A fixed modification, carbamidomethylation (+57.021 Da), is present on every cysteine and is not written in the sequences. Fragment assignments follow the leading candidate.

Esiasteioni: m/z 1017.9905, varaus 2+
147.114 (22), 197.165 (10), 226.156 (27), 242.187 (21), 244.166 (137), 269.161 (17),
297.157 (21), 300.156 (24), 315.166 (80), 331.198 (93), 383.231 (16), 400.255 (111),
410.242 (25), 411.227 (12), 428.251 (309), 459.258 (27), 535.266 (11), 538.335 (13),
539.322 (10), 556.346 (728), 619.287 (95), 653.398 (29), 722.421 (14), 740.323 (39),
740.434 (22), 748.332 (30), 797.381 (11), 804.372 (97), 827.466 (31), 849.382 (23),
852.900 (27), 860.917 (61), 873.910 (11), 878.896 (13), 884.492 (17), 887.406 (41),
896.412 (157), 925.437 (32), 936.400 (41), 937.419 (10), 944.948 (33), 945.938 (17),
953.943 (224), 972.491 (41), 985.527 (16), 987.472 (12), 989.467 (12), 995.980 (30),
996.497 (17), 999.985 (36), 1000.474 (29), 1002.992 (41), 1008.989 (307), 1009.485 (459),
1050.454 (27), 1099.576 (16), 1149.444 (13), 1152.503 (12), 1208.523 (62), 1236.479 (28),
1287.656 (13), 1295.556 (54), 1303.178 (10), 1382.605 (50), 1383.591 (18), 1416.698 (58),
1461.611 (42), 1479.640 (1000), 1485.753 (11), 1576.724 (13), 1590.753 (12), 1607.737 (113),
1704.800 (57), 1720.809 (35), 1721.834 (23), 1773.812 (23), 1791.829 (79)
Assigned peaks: 147.114 -> y1, 244.166 -> y2, 331.198 -> y3, 459.258 -> y4, 619.287 -> y5, 748.332 -> y6, 849.382 -> y7, 936.400 -> y8, 1050.454 -> y9, 1208.523 -> y11, 1295.556 -> y12, 1382.605 -> y13, 1479.640 -> y14, 740.323 -> y14^2, 1607.737 -> y15, 804.372 -> y15^2, 1720.809 -> y16, 860.917 -> y16^2, 925.437 -> y17^2, 953.943 -> y18^2, 315.166 -> b3, 428.251 -> b4, 556.346 -> b5, 653.398 -> b6, 740.434 -> b7, 827.466 -> b8, 884.492 -> b9, 985.527 -> b10, 1099.576 -> b11, 1287.656 -> b13, 1416.698 -> b14, 1576.724 -> b15, 1704.800 -> b16, 852.900 -> b16^2, 1791.829 -> b17, 896.412 -> b17^2, 944.948 -> b18^2, 226.156 -> y2-H2O, 1461.611 -> y14-H2O, 297.157 -> b3-H2O, 410.242 -> b4-H2O, 411.227 -> b4-NH3, 538.335 -> b5-H2O, 539.322 -> b5-NH3, 722.421 -> b7-H2O, 1773.812 -> b17-H2O, 887.406 -> b17-H2O^2, 400.255 -> a4, 1008.989 -> precursor-H2O^2, 1009.485 -> precursor-NH3^2, 242.187 -> int. IK, 300.156 -> int. GEI
Candidates, best first:
- KGEIKPSSGTNSTECQSPK (confidence 0.99)
PTMs: only the fixed ones
Monoisotopic mass: 2033.9688 Da
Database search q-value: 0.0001
Source protein: 5'-3' exoribonuclease 1 (XRN1, P22147)
Protein positions: 1494-1512
Species: Saccharomyces cerevisiae
Residues the ladder does not order: none

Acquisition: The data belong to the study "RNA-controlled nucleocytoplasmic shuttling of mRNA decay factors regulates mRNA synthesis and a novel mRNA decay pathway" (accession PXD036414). The sample was sourced from Saccharomyces cerevisiae. Sample conditions: treatment: anti-FLAG pull-down (bait Xrn1-FLAG); extract: SDS-PAGE in-gel tryptic digest. The digest was prepared with trypsin. Data were collected with HCD fragmentation on Q Exactive.